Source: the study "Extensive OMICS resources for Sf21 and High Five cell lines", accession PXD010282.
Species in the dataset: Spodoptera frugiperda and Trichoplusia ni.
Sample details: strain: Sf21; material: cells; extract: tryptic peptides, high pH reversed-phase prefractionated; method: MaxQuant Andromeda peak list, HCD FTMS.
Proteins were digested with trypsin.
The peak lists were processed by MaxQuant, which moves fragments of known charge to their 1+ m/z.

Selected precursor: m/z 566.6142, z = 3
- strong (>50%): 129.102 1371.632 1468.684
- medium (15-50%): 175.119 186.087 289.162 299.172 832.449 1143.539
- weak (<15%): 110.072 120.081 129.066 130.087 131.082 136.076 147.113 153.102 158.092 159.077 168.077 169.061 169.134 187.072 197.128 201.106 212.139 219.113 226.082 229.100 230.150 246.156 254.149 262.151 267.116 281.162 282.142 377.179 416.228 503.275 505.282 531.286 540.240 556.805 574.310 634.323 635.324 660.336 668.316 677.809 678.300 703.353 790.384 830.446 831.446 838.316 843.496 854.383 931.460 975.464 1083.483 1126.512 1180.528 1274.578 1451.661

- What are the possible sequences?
    TKPPMPDRDELENR (99%)

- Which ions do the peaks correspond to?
  158.09 -> y_1-NH3, 175.12 -> y_1, 201.11 -> internal PM-CO, 212.14 -> b_2-H2O, 229.10 -> internal PM, 230.15 -> b_2, 289.16 -> y_2, 531.29 -> y_4, 635.32 -> b_6-NH3, 660.34 -> y_5, 677.81 -> y_11-NH3++, 790.38 -> y_13-NH3++, 931.46 -> y_7, 1126.51 -> y_9-NH3, 1143.54 -> y_9, 1274.58 -> y_10, 1371.63 -> y_11, 1451.66 -> y_12-NH3, 1468.68 -> y_12

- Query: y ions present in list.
  y1, y2, y4, y5, y7, y9, y10, y11 and y12.

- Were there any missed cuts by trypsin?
  Missed cleavage count: 1; located after R8.

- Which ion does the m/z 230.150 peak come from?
  m/z 230.150 is assigned as b_2, that is, the first 2 residues (TK), charge 1+.